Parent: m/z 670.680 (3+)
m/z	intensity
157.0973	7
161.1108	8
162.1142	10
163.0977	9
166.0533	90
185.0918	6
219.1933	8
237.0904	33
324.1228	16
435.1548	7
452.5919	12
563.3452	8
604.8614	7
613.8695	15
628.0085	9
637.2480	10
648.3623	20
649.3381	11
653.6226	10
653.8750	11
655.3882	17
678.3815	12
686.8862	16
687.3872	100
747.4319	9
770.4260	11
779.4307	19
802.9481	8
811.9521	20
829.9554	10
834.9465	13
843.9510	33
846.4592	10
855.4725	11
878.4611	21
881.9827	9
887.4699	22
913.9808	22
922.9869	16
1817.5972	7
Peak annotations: 166.0533 (y1), 237.0904 (y2), 324.1228 (y3), 637.2480 (y6), 563.3452 (b5++), 613.8695 (b6++), 687.3872 (b7++), 779.4307 (b9++), 843.9510 (b10++), 887.4699 (b11++), 922.9869 (b12++), 435.1548 (y4-H2O), 604.8614 (b6-H2O++), 678.3815 (b7-H2O++), 770.4260 (b9-H2O++), 834.9465 (b10-H2O++), 878.4611 (b11-H2O++), 913.9808 (b12-H2O++), 649.3381 (parent-CH4SO+++), 157.0973 (internal PS-CO), 185.0918 (internal PS)
ID: [iTRAQ8plex]-K[iTRAQ8plex]M[Oxidation]LGATM[Oxidation]PSESAM[Oxidation] [confident]
Mods: an iTRAQ 8-plex tag on the N-terminus, an iTRAQ 8-plex tag on K1, oxidation on M2, oxidation on M7 and oxidation on M13
Calculated monoisotopic mass: 2009.0093 Da
Matched intensity: 69%
Cleavages seen: 7 of 12
Residues the ladder does not order: K1-A5, P8-S9

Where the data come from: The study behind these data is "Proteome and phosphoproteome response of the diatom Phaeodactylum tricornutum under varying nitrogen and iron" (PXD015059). The sample was prepared from Phaeodactylum tricornutum. Sample details: material: cells; fraction: fraction 2. MS/MS acquired on LTQ Orbitrap Velos.